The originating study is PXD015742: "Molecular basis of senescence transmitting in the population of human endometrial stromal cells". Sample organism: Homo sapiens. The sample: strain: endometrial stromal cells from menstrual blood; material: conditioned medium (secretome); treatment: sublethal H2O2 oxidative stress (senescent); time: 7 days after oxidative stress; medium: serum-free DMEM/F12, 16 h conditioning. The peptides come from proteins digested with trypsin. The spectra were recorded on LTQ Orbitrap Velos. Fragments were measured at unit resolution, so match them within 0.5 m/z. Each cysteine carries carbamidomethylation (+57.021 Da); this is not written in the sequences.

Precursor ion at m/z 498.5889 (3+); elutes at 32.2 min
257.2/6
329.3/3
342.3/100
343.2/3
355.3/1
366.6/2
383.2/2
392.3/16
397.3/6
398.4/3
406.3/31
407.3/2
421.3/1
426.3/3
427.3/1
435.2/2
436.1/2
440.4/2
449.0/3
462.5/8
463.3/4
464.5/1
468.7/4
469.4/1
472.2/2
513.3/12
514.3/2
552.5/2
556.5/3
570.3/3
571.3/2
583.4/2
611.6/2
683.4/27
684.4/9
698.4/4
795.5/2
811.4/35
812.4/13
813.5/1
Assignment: AVNPSRGIFEEM[Oxidation]K [40%]
Observed mass: 1492.745 Da
Fragment matches:
- y6++ or y3-NH3, 406.3
- y8++, 513.3
- a3, 257.2
- y7-H2O++, 426.3
- b8, 795.5